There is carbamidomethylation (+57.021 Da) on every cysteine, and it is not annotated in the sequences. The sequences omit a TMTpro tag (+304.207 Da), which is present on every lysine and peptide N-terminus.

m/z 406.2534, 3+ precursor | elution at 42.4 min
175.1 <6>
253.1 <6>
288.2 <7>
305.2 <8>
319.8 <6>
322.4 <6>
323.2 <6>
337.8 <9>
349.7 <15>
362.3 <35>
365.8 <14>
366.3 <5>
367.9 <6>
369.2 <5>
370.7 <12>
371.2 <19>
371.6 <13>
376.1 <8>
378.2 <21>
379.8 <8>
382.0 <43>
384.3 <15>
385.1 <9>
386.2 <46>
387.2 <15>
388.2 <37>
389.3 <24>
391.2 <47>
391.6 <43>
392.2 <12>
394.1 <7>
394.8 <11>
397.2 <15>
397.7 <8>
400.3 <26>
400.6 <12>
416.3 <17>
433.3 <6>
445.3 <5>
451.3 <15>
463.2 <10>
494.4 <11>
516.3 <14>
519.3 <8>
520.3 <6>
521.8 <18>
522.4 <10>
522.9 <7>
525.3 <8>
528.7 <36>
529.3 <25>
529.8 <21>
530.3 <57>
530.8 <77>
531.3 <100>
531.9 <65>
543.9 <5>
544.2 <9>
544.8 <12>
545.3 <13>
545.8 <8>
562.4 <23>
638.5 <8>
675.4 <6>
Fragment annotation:
y(1) 175.1
y(4) 386.2
y(4) M+1 387.2
b(5)++ 416.3
b(2)-H2O 445.3
b(2) 463.2
b(8)++ 521.8
b(3)-H2O 544.2
b(3) 562.4
b(4) 675.4
ID: TGVLRPGGR - good
Modifications: only the fixed ones | Molecular formula: C46[13C]7H94N16[15N]2O14 | Calculated mass: 1215.7372 Da | Error: +0.9 ppm | Bond coverage: 5 of 8 | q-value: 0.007 | Protein: 3-oxoacyl-[acyl-carrier protein] reductase (KY5_4611c, A0A291QD63) | Residues: 319-327 | Organism: Streptomyces formicae | Measured neutral mass: 1215.738 Da | Order not shown by the fragments: T1-G2, P6-G8

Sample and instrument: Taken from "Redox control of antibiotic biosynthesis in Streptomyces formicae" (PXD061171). The sample was sourced from Streptomyces formicae. Sample details: material: whole-cell biomass; medium: SFM agar; time: 5 days growth. The digesting enzyme was trypsin. Instrument: Orbitrap Eclipse, CID. Low-resolution MS/MS; allow 0.5 m/z on fragment masses.